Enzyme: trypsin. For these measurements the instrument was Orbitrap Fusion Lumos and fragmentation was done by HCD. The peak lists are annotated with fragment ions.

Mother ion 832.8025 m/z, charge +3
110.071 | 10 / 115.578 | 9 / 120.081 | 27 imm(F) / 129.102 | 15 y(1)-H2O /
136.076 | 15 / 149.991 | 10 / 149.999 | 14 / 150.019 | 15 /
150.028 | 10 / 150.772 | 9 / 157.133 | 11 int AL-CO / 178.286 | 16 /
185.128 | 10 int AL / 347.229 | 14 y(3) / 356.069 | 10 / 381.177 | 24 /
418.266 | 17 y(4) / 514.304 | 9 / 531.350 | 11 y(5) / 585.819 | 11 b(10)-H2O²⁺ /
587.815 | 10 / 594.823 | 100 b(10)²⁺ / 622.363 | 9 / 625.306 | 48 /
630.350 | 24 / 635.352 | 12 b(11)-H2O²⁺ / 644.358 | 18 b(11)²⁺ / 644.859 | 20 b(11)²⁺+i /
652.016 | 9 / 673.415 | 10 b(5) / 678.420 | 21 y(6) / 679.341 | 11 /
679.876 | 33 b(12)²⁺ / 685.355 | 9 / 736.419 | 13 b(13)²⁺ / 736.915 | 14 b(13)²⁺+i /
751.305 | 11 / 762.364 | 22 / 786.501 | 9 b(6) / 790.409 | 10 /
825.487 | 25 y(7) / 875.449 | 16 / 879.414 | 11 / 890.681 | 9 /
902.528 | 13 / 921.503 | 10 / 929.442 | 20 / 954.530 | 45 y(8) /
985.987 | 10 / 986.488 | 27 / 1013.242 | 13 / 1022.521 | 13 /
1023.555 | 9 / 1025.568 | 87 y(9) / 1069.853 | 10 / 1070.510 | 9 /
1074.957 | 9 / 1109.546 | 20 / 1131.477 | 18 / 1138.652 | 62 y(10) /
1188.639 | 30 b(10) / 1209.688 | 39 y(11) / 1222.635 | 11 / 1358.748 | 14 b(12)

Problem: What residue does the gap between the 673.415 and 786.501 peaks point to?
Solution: It works out to 113.086, which fits leucine or isoleucine (L/I) (residue mass 113.084).

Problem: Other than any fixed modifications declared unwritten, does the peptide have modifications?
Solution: Modifications to report: none.

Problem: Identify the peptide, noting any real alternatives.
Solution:
- RKQFLLDTADVALAEFFLASLK, 99%

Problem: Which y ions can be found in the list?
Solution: y3, y4, y5, y6, y7, y8, y9, y10 and y11.

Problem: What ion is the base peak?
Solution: The peak at m/z 594.823 is b(10)²⁺: the first 10 residues (RKQFLLDTAD), charge 2+.

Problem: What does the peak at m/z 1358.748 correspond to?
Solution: m/z 1358.748: b(12), the first 12 residues (RKQFLLDTADVA), charge 1+.

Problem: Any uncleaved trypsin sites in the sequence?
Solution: 2 (after R1 and K2).